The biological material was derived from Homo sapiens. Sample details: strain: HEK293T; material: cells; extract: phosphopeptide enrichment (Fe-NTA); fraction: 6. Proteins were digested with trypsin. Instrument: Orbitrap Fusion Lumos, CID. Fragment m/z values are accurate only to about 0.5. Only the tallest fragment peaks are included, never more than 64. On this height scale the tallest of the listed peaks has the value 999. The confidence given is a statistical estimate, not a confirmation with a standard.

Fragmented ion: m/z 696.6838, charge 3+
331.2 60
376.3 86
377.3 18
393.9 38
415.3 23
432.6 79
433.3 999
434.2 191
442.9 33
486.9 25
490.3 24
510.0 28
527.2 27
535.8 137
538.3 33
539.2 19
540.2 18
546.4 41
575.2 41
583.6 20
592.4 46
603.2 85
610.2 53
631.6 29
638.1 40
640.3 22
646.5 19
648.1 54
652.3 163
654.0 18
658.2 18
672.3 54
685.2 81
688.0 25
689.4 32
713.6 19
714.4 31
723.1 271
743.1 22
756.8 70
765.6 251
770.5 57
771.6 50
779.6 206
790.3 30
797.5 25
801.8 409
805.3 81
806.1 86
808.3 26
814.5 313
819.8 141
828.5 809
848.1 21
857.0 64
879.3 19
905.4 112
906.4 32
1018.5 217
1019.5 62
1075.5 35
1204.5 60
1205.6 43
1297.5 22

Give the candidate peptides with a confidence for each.
[TMT6plex]-TPFNTDLGENS[Phospho]GIGK[TMT6plex]
ID confidence: 99%

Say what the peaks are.
331.2 b1, 376.3 y1, 377.3 y1 13C, 393.9 y6-H3PO4^2+, 415.3 y2-H2O, 433.3 y2, 434.2 y2 13C, 486.9 y8-H3PO4^2+, 510.0 b7^2+, 535.8 y8^2+, 538.3 b8^2+, 546.4 y3, 575.2 b3, 592.4 y9^2+, 603.2 y4 or b9^2+, 689.4 b4, 723.1 b12-H3PO4^2+, 770.5 y5, 779.6 b13-H3PO4^2+, 790.3 b5, 819.8 b13-H2O^2+ or b13-NH3^2+, 828.5 b13^2+, 857.0 b14^2+, 905.4 b6, 906.4 b6 13C, 1018.5 b7, 1019.5 b7 13C, 1075.5 b8, 1204.5 b9, 1205.6 b9 13C

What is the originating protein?
Mis18-binding protein 1 (MIS18BP1, Q6P0N0), residues 1094 to 1108.

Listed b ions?
b1, b3, b4, b5, b6, b7, b8, b9, b13 and b14.

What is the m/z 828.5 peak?
That peak, m/z 828.5, is b13^2+: the first 13 residues (TPFNTDLGENSGI), charge 2+.